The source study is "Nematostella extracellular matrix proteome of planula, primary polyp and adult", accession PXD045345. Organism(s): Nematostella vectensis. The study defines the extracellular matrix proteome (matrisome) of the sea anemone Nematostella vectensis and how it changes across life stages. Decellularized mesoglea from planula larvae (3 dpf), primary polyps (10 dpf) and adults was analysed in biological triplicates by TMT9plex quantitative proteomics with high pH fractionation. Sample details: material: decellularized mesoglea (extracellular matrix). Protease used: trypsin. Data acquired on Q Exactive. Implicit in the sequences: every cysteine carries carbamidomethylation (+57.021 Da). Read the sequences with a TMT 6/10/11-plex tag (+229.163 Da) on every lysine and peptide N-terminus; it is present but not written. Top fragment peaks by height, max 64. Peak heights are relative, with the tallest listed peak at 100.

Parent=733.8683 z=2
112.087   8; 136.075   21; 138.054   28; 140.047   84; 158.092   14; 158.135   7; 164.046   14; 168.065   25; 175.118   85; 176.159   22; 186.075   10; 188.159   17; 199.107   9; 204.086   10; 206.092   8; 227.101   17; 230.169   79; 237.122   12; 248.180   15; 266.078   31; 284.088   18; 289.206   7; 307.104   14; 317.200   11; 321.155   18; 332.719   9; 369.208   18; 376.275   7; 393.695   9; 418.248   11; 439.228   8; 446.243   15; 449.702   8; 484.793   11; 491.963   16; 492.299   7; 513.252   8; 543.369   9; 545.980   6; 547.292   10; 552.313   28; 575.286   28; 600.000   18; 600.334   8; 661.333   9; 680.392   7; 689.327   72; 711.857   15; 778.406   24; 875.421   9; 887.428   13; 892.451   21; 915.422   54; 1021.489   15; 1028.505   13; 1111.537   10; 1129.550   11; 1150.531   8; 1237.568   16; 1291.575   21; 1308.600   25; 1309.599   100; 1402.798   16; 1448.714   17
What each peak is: 175.118 (y1), 439.228 (y3), 552.313 (y4), 778.406 (y6), 892.451 (y7), 1021.489 (y8), 1150.531 (y9), 317.200 (b1), 446.243 (b2), 575.286 (b3), 689.327 (b4), 915.422 (b6), 1028.505 (b7), 1129.550 (b8), 158.092 (y1-NH3), 321.155 (y2-NH3), 875.421 (y7-NH3), 1111.537 (b8-H2O), 289.206 (a1), 418.248 (a2), 547.292 (a3), 661.333 (a4), 887.428 (a6), 112.087 (imm. R-NH3), 136.075 (imm. Y), 230.169 (whole tag)
Putative peptide: SEENPELTYR
Conf.: 99%
Elemental formula: C60[13C]4H100N15[15N]O23; Monoisotopic mass: 1465.7252 Da; Protein match: Pentatricopeptide repeat-containing protein (NEMVEDRAFT_v1g245296, A7SHF8); Protein positions: 59-68; Species: Nematostella vectensis; Measured neutral mass: 1465.722 Da; Stretches of unproven order: P5-E6